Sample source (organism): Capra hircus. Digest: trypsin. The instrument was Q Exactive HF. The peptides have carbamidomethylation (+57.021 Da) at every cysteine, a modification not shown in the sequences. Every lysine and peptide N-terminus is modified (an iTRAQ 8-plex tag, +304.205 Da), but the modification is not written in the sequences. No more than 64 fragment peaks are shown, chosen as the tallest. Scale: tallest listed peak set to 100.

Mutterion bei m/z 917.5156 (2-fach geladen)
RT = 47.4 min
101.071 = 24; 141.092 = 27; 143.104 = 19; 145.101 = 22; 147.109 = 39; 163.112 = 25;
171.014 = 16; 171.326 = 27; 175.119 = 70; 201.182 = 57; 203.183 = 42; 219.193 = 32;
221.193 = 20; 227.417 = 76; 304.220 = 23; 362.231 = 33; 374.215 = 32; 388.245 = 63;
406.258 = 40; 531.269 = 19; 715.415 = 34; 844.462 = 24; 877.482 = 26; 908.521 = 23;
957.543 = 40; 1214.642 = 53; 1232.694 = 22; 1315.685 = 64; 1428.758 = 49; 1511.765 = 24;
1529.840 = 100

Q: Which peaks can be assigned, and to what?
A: 175.119 (y_1) | 1315.685 (y_12) | 1214.642 (y_11) | 1428.758 (y_13) | 957.543 (y_8) | 406.258 (b_1) | 715.415 (y_6) | 374.215 (y_3) | 877.482 (b_6) | 101.071 (imm Q) | 844.462 (y_7) | 908.521 (precursor-H2O(2+)) | 1232.694 (b_9)

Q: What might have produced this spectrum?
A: TLTGAELELVEAQR
Confidence: confident

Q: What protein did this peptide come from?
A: Rootletin-like coiled-coil domain-containing protein (A0A8C2N7S2), residues 1815 to 1828 (not unique: other genes encoding it, 3).

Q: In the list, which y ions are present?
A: y1, y3, y6, y7, y8, y11, y12 and y13.

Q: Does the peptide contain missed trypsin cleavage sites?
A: None present.